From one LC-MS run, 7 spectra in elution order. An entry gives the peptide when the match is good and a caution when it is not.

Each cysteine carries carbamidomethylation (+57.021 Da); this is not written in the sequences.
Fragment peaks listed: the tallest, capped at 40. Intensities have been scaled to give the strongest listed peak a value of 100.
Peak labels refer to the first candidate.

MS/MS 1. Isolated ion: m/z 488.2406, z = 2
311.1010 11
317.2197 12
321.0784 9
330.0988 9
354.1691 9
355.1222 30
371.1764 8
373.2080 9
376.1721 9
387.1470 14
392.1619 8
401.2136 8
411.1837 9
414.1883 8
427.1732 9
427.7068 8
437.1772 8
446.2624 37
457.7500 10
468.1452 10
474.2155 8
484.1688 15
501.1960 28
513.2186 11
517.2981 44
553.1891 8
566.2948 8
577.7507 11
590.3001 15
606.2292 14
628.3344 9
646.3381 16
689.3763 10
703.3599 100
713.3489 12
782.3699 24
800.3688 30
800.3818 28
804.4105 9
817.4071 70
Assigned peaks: no assignments
Peptide: no confident match

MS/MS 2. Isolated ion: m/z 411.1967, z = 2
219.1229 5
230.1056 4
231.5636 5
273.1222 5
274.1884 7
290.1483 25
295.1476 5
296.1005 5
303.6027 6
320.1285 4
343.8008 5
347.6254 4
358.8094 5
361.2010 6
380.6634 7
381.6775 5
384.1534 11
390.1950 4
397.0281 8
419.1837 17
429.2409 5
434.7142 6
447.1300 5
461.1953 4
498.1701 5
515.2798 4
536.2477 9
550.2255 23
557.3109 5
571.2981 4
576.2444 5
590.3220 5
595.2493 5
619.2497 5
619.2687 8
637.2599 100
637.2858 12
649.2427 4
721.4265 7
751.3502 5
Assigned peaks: 273.1222 [y2-NH3] | 290.1483 [y2] | 419.1837 [y3] | 550.2255 [y4] | 619.2497 [y5-H2O] | 637.2599 [y5]
Peptide: ALSMEDR (good, 85%)
Theoretical neutral mass: 820.3749 Da
Precursor mass error: +4.8 ppm
Backbone bonds with an ion: 4 of 6
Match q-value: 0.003
Source protein: Guanine deaminase (BruAb1_0380, Q57F06)

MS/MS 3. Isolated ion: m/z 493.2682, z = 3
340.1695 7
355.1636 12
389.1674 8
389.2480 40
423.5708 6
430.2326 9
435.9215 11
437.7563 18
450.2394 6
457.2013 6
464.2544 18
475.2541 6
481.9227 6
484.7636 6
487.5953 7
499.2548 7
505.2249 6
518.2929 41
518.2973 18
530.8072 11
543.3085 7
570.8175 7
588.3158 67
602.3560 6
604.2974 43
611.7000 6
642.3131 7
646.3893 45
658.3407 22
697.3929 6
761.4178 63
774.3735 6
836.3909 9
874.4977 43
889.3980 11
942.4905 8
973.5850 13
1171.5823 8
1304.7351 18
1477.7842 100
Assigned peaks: no assignments
Peptide: no reliable match

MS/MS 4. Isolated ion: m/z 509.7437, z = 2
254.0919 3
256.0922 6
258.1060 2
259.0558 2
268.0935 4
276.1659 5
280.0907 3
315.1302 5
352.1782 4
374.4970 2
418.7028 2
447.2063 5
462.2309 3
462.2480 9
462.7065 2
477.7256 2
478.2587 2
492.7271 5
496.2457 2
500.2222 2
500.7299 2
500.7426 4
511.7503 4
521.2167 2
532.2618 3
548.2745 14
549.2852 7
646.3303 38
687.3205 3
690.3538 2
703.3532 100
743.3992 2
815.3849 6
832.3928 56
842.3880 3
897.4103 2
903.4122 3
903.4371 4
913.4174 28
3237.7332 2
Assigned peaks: 276.1659 [y2] | 315.1302 [b3] | 352.1782 [y6²⁺] | 462.2480 [y3] | 500.7299 [prec-NH3²⁺] | 532.2618 [y4-NH3] | 549.2852 [y4] | 646.3303 [y5] | 703.3532 [y6] | 832.3928 [y7] | 903.4371 [y8]
Peptide: NAEGPSWTR with an M+1 precursor (good, 90%)
Theoretical neutral mass: 1016.4676 Da
Backbone bonds with an ion: 7 of 8

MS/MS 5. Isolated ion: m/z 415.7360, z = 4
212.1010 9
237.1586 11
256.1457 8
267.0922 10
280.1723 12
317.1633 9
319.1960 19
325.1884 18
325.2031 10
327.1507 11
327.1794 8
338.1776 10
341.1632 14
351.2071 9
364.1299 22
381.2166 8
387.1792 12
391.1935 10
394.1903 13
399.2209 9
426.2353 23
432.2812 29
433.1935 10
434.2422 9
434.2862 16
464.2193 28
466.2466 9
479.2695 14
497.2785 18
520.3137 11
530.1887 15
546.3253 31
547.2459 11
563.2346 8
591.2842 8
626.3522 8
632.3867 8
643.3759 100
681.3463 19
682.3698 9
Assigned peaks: no assignments
Peptide: unassigned

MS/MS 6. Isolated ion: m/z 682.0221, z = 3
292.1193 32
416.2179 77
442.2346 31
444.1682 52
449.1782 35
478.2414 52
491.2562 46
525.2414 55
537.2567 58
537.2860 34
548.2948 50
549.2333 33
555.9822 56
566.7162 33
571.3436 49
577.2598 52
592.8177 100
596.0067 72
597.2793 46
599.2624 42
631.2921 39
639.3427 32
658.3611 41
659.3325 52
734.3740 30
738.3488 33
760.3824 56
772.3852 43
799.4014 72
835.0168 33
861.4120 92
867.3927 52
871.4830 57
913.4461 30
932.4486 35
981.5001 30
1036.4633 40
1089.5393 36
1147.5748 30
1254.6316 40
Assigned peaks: no assignments
Peptide: none found

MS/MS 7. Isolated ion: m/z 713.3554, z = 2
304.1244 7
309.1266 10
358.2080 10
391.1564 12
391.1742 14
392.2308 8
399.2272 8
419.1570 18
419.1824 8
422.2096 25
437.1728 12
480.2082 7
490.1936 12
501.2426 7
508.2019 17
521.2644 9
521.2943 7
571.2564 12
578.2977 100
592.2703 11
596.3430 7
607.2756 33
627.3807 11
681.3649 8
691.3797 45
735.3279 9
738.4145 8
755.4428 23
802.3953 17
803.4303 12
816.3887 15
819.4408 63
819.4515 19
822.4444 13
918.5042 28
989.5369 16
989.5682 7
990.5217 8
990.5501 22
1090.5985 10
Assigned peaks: no assignments
Peptide: no confident match

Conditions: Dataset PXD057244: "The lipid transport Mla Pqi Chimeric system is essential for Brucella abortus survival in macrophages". The specimen is from Brucella abortus. Sample details: material: cell lysate; extract: Strep-tag affinity pull-down of MpcA (MagStrep XT beads). Digestion was done with trypsin. What were the spectra measured on? timsTOF Pro.